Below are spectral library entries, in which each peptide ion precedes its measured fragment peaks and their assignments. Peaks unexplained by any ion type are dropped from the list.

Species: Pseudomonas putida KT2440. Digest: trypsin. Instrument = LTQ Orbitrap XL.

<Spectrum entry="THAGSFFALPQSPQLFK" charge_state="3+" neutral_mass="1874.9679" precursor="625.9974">
<ms2>
<pt mz="129.102" intensity="27" assignment="y1-18"/>
<pt mz="185.129" intensity="26" assignment="internal AL"/>
<pt mz="226.118" intensity="204" assignment="internal PQ"/>
<pt mz="239.114" intensity="26" assignment="b2"/>
<pt mz="313.149" intensity="54" assignment="internal PQS"/>
<pt mz="464.253" intensity="27" assignment="y8-17^2"/>
<pt mz="472.762" intensity="556" assignment="y8^2"/>
<pt mz="601.273" intensity="173" assignment="b6"/>
<pt mz="632.376" intensity="183" assignment="y5"/>
<pt mz="651.346" intensity="49" assignment="internal PQSPQL"/>
<pt mz="719.406" intensity="262" assignment="y6"/>
<pt mz="748.341" intensity="340" assignment="b7"/>
<pt mz="801.367" intensity="59" assignment="b8-18"/>
<pt mz="819.377" intensity="704" assignment="b8"/>
<pt mz="847.472" intensity="52" assignment="y7"/>
<pt mz="932.463" intensity="120" assignment="b9"/>
<pt mz="944.519" intensity="999" assignment="y8"/>
</ms2>
</Spectrum>
Confidence: secure, 99%